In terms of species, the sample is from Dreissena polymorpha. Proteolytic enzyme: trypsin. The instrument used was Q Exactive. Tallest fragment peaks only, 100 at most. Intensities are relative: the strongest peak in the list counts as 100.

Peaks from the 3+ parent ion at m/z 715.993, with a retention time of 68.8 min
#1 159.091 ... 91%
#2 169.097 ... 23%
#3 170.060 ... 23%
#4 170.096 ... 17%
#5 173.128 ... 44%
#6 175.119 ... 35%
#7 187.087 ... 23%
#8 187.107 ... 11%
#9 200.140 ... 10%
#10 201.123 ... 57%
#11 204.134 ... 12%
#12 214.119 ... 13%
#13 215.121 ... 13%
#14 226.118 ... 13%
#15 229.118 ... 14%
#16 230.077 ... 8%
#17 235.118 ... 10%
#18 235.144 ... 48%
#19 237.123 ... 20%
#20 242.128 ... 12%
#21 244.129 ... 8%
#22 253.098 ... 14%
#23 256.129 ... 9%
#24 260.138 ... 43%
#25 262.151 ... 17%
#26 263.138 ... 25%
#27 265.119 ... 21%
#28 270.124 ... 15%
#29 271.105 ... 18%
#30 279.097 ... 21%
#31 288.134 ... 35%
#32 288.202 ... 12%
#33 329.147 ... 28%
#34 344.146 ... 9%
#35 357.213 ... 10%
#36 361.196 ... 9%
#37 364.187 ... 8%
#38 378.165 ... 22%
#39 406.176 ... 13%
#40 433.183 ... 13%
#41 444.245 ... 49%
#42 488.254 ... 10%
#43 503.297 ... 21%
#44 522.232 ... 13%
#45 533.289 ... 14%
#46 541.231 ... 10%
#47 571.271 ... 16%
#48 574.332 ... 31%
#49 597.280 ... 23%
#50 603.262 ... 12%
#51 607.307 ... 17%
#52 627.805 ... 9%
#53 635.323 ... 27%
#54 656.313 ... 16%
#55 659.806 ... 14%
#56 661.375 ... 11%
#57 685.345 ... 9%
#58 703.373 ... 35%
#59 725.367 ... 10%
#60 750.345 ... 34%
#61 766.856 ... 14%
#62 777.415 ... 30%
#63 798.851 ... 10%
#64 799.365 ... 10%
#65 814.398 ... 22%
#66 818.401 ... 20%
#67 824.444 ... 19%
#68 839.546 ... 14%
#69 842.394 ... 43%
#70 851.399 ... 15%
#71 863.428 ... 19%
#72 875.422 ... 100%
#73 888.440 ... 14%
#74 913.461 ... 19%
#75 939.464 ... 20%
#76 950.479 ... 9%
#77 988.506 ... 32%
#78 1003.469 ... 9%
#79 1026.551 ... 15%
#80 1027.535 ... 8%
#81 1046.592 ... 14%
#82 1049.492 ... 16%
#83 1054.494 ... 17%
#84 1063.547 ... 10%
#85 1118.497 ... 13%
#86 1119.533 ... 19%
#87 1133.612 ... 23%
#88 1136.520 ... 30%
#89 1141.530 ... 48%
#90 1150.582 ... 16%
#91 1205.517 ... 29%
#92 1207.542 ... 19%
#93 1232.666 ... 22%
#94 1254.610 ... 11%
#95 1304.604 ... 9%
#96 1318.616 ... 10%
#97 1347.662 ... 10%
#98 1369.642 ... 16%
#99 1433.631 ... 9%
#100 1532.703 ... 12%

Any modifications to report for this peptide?
Yes; oxidation on M14.

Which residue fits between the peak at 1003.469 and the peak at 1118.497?
The separation is 115.028, consistent with aspartate (D) at residue mass 115.027.

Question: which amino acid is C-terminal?
R (arginine).

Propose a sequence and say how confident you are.
WTYVYDISDDYKQM[+15.9949]FR
Estimated probability: 99%

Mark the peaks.
imm W 159.091; y9-CH4SO 1141.530; a2 260.138; y1 175.119; b2 288.134; y9 1205.517; y4 597.280; y7-CH4SO 939.464; y6-CH4SO 824.444; y8-CH4SO 1054.494; y11-CH4SO 1369.642; y9-CH4SO++ 571.271; b2-H2O 270.124; y12-CH4SO++ 766.856; y6 888.440; y10++ 659.806; y8 1118.497; b3-H2O 433.183; y12-CH4SO 1532.703; y9++ 603.262; y5-CH4SO 661.375; y10-CH4SO 1254.610; y12++ 798.851; y10 1318.616; y5 725.367; y3++ 235.118; y10-CH4SO++ 627.805; y7 1003.469; y11 1433.631
Probably mixed in: VNDVEIKDIMIGDEASQLR, 3+, precursor 715.70. Ions: b2 214.119; y2 288.202; b3 329.147; y5 574.332; y6 703.373; y7 818.401; y8 875.422; b8 913.461; y9 988.506; b9 1026.551; y12 1347.662